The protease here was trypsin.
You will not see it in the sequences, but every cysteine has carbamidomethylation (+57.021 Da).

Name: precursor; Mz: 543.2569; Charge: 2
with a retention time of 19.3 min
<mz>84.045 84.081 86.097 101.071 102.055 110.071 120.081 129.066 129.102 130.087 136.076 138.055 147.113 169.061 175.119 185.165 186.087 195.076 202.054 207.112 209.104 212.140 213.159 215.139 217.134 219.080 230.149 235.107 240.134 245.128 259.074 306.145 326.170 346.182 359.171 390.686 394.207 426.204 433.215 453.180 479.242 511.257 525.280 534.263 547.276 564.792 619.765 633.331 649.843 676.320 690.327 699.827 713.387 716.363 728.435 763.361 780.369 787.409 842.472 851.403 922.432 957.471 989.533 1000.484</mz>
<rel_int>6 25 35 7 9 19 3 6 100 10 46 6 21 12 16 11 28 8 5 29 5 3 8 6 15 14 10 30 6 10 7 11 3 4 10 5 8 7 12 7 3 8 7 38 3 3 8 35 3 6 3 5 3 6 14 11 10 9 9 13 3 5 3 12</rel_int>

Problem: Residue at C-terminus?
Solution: It is arginine (R).

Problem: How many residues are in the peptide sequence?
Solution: 10 residues long.

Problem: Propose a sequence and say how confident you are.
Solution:
#1 YAAM(+15.99)VTSGNR	very high

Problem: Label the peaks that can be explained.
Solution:
136.076,Y immonium
175.119,y1
207.112,a2
235.107,b2
306.145,b3
346.182,y3
390.686,y7^2+
394.207,y8-CH4SO^2+
426.204,y8^2+
433.215,y4
453.180,b4
511.257,precursor-CH4SO^2+
534.263,y5
633.331,y6
716.363,y7-CH4SO
780.369,y7
787.409,y8-CH4SO
851.403,y8
922.432,y9